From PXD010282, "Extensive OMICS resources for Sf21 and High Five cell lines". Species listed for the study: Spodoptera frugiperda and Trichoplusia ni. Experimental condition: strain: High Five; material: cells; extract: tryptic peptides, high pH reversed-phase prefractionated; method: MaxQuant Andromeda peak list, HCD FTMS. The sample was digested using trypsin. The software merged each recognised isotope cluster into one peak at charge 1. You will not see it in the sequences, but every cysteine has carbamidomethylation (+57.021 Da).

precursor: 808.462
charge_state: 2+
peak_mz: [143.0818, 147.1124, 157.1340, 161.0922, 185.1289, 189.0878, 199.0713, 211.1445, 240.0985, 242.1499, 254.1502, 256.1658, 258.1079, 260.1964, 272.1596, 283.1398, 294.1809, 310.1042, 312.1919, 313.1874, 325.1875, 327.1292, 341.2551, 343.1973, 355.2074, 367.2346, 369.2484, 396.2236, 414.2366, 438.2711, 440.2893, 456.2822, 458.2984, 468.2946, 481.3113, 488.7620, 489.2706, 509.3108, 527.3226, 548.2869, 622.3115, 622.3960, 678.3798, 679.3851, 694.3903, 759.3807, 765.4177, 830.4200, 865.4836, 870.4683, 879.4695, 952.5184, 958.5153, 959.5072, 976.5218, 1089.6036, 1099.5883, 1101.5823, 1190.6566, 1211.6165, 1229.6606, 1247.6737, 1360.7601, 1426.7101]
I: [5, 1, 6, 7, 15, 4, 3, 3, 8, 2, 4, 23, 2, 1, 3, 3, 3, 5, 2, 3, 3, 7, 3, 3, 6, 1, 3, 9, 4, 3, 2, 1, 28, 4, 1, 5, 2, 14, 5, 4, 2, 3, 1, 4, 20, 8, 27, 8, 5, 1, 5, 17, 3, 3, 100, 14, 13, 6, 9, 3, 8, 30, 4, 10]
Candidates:
* IAALGTLPNAPELHAK (99%)
PTMs: none; Chemical formula: C73H122N20O21; Theoretical neutral mass: 1614.9093 Da; Bonds covered: 12 of 15; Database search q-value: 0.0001; Stretches of unproven order: I1-A2, P11-E12, H14-A15
Marked peaks:
ion	m/z
y9+	976.5218
y12+	1247.6737
y7+	765.4177
b3+	256.1658
y6+	694.3903
b2+	185.1289
y10+	1089.6036
b6-H2O+	509.3108
int. LPNA	396.2236
y11+	1190.6566
y12-H2O+	1229.6606
y3+	355.2074
a2+	157.1340
y9++	488.7620
int. AA	143.0818
y8+	879.4695
b6+	527.3226
y4+	468.2946
int. PELHA	548.2869
y13+	1360.7601
int. LGT-H2O	254.1502
y9-NH3+	959.5072
b4+	369.2484
a4+	341.2551
int. LPN	325.1875
int. LGT	272.1596
y9-H2O+	958.5153
int. AALG	313.1874
int. ALGT	343.1973
b7-H2O+	622.3960
int. PNA	283.1398
int. LP	211.1445
int. TLP-H2O	294.1809
int. TLP	312.1919
int. ALG	242.1499
y1+	147.1124